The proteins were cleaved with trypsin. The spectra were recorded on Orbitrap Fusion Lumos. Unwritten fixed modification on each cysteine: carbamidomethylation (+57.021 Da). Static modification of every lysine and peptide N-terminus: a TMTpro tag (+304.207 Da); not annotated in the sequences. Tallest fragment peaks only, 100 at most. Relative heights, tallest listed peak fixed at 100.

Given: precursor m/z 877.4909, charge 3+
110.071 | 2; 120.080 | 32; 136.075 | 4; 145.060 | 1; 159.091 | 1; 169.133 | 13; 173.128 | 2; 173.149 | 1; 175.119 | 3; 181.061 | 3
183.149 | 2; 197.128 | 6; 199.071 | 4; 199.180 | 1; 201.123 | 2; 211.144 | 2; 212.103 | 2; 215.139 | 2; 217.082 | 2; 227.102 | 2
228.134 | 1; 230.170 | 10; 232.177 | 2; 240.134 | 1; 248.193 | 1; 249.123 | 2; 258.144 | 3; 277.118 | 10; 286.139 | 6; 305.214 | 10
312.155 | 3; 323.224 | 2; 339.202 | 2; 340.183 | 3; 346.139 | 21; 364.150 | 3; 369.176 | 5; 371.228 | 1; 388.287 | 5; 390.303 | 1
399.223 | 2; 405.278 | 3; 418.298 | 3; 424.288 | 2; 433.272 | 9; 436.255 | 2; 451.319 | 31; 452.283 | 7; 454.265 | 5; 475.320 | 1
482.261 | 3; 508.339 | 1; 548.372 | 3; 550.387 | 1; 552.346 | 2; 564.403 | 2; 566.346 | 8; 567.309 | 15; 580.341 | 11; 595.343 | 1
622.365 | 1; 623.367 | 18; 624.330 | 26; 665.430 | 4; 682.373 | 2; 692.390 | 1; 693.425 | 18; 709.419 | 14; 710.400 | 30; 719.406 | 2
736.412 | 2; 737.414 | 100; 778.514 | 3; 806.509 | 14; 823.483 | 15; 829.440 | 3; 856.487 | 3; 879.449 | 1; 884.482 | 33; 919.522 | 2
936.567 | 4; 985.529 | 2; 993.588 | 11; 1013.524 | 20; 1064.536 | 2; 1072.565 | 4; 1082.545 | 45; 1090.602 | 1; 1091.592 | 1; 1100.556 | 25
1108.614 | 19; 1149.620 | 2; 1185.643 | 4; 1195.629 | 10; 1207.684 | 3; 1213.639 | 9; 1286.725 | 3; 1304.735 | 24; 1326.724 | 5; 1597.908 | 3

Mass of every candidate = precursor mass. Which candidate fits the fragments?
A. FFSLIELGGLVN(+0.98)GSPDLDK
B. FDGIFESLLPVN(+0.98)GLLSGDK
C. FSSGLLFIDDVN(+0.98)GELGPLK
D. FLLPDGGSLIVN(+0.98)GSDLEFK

Which one? B, FDGIFESLLPVN(+0.98)GLLSGDK. b and y ions that find a matching peak: 4 for A, 20 for B, 3 for C and 3 for D.

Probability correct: 99%
Peak assignments: y1 (451.319), y2 (566.346), y3 (623.367), y4 (710.400), y5 (823.483), y6 (936.567), y7 (993.588), y8 (1108.614), y9 (1207.684), y10 (1304.735), y11(2+) (709.419), b1 (452.283), b2 (567.309), b3 (624.330), b4 (737.414), b5 (884.482), b6 (1013.524), b7 (1100.556), b8 (1213.639), b9 (1326.724), y4-H2O (692.390), y8-H2O (1090.602), y8-NH3 (1091.592), y9-H2O(2+) (595.343), y10-H2O (1286.725), b4-H2O (719.406), b7-H2O (1082.545), b8-H2O (1195.629), a1 (424.288), a5 (856.487), a6 (985.529), a7 (1072.565), a8 (1185.643), int. SG (145.060), int. PV-CO (169.133), int. SL-CO (173.128), int. LP-CO (183.149), int. PV (197.128), int. ES-H2O (199.071), int. SL (201.123), int. LP (211.144), int. ES (217.082), int. LSG-H2O (240.134), int. FE-CO (249.123), int. LSG (258.144), int. FE (277.118), int. DGI (286.139), int. PVN(+0.98) (312.155), int. FES-H2O (346.139), int. FES (364.150), int. PVN(+0.98)G (369.176), int. GLLS (371.228), int. N(+0.98)GLL (399.223), int. PVN(+0.98)GL (482.261), imm(F) (120.080), cleaved tag (305.214)